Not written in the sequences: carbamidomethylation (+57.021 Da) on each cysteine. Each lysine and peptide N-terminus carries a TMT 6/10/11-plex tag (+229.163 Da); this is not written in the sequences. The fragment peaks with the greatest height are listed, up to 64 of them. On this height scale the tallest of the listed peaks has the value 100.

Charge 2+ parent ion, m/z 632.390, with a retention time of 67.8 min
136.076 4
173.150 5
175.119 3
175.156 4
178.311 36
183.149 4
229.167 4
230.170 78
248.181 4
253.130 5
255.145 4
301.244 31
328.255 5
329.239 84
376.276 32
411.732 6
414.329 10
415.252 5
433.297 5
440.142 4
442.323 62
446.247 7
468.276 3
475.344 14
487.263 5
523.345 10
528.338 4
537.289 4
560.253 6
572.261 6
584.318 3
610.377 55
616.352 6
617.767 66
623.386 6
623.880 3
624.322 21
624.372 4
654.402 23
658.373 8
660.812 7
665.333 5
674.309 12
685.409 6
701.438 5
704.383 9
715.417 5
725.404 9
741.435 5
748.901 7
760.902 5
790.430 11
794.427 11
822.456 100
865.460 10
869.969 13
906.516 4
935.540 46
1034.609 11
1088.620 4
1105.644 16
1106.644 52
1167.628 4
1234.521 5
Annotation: 376.276 is y1 +K | 523.345 is y2 +F | 610.377 is y3 +S | 725.404 is y4 +D | 822.456 is y5 +P | 411.732 is y5^2 | 935.540 is y6 +L | 468.276 is y6^2 | 329.239 is b1 +V | 442.323 is b2 +L | 654.402 is b4 +PD | 741.435 is b5 +S | 301.244 is a1 | 414.329 is a2 | 623.386 is precursor-H2O^2 | 623.880 is precursor-NH3^2 | 230.170 is whole tag
Suggested sequence: VLPDSFK
P(correct): 99%
Modifications: only the fixed ones; Molecular formula: C54[13C]8H100N10[15N]2O15; Calculated monoisotopic mass: 1262.7640 Da; Intensity explained: 56%; Bonds covered: 6 of 6; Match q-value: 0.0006; Neutral mass: 1262.765 Da

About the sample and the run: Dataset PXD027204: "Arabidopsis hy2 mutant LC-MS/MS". The sample under study is from Arabidopsis thaliana. Conditions of this sample: strain: Col-4; material: seedlings; genotype: wild type; medium: half-strength Murashige and Skoog, 1% sucrose, agar; fraction: 5. Proteolytic enzyme: trypsin. Fragment spectra were generated by HCD and measured on Orbitrap Fusion Lumos.